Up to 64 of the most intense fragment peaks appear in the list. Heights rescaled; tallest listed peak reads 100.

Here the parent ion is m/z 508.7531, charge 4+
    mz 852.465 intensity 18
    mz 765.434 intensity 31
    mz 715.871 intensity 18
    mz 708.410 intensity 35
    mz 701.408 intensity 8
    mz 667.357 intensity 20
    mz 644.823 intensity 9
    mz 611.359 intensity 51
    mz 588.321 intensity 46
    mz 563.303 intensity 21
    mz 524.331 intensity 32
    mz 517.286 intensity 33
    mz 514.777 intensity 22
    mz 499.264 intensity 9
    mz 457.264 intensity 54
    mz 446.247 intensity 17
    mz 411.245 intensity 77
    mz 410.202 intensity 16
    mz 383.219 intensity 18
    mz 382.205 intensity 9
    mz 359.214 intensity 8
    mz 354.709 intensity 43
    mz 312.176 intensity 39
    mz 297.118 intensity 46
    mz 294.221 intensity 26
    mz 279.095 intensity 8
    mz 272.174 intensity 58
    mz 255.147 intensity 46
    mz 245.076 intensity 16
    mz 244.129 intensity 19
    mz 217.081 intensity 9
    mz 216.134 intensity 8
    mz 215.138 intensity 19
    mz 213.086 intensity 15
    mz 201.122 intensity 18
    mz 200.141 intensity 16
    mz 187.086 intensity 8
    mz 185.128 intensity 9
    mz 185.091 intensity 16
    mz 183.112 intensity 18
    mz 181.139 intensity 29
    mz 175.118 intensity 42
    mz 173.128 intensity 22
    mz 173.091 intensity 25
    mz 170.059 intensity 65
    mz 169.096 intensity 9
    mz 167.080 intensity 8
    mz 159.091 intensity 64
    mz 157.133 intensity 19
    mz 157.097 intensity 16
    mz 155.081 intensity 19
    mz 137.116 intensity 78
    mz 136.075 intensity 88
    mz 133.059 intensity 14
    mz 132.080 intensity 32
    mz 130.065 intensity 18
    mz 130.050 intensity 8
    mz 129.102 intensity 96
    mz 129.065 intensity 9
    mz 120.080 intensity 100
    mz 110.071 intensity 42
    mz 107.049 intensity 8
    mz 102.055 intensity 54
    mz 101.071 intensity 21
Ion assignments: 175.118 (y1 +R), 312.176 (y2 +H), 411.245 (y3 +V), 524.331 (y4 +I), 611.359 (y5 +S), 708.410 (y6 +P), 354.709 (y6^2), 765.434 (y7 +G), 383.219 (y7^2), 852.465 (y8 +S), 272.174 (a2), 101.071 (Q immonium), 102.055 (E immonium), 110.071 (H immonium), 136.075 (Y immonium), 159.091 (W immonium)
Sequence: WISKQEYDESGPSIVHR selected as M+1 - 0.90
Modified residues: none
Calculated mass: 2029.9858 Da
Explained intensity: 38%
Stretches of unproven order: W1-E9

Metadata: Organism(s): Homo sapiens. SILAC-labelled cell lysates mixed, limited proteolysis with proteinase K followed by trypsin (double digestion) or trypsin only (single digestion); bottom-up LC-MS/MS on a Q Exactive, three technical injections per biological replicate. Recorded for this sample: material: cell lysate; method: SILAC, Q Exactive; silac pair: MCF-10A vs MCF-7. Which fragmentation method? HCD.